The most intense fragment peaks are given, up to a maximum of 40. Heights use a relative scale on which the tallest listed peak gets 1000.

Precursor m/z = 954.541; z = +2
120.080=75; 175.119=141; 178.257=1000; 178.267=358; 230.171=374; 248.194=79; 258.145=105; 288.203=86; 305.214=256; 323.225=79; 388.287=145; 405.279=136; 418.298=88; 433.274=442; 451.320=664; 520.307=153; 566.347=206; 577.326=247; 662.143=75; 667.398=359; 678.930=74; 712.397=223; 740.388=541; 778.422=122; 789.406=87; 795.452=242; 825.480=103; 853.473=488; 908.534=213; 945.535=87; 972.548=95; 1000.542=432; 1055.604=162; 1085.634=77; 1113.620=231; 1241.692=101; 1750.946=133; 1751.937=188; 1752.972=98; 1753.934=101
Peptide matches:
1. (tmtpro)-QSGYLFIQTDK(tmtpro) (confident, 99%)
Mods: a TMTpro tag on the N-terminus and a TMTpro tag on K11
Molecular formula: C75[13C]14H140N16[15N]4O25
Explained intensity: 64%
Cleavages seen: 10 of 10
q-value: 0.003
Precursor neutral mass: 1907.067 Da
Termini: one end was not made by the enzyme
Residues whose order the peaks leave open: none
Fragment assignments:
ion	m/z
immonium F	120.080
tag ion	305.214
a1	405.279
b1	433.274
y1	451.320
b2	520.307
y2	566.347
b3	577.326
y3	667.398
a4	712.397
b4	740.388
y4-NH3	778.422
y4	795.452
a5	825.480
b5	853.473
y5	908.534
parent-H2O 2+	945.535
a6	972.548
b6	1000.542
y6	1055.604
a7	1085.634
b7	1113.620
b8	1241.692

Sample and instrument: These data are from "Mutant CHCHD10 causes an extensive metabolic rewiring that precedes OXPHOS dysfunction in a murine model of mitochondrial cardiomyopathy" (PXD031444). Sample species: Mus musculus. The sample: material: heart. Digestion: trypsin. MS instrument: Orbitrap Fusion Lumos | fragmentation: HCD.